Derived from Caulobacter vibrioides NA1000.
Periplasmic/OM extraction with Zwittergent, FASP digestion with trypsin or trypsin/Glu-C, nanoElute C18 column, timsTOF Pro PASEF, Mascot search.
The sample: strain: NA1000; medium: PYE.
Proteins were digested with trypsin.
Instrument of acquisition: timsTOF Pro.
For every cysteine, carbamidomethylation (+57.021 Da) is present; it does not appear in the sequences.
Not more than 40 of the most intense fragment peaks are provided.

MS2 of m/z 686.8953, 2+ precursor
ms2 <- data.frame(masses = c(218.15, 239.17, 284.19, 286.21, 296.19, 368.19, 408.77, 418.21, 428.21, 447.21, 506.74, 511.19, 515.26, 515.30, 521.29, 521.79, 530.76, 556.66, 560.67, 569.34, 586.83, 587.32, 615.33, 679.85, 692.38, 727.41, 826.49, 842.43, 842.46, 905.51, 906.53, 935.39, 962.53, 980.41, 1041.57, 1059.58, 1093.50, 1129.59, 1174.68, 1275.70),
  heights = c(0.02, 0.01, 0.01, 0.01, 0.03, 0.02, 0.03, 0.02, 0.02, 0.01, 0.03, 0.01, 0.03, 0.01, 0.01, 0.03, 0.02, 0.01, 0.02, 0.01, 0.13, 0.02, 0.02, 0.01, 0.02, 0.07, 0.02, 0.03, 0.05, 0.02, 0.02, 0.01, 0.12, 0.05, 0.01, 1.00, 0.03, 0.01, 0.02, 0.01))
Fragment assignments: [(218.15, "y2 +AK"), (905.51, "y9"), (962.53, "y10 +G"), (1059.58, "y11 +P"), (586.83, "y12 2+ +L"), (1041.57, "y11-H2O"), (521.29, "y11-H2O 2+"), (521.79, "y11-NH3 2+"), (286.21, "a3"), (368.19, "internal PGGGV"), (515.26, "internal PGGGVF")]
ID: VTLPGGGVFVIDAK [90%]
Modifications: none | Elemental formula: C64H105N15O18 | Theoretical neutral mass: 1371.7762 Da | Precursor error: -0.1 ppm | Intensity explained: 69% | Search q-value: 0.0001 | Protein's organism: Caulobacter vibrioides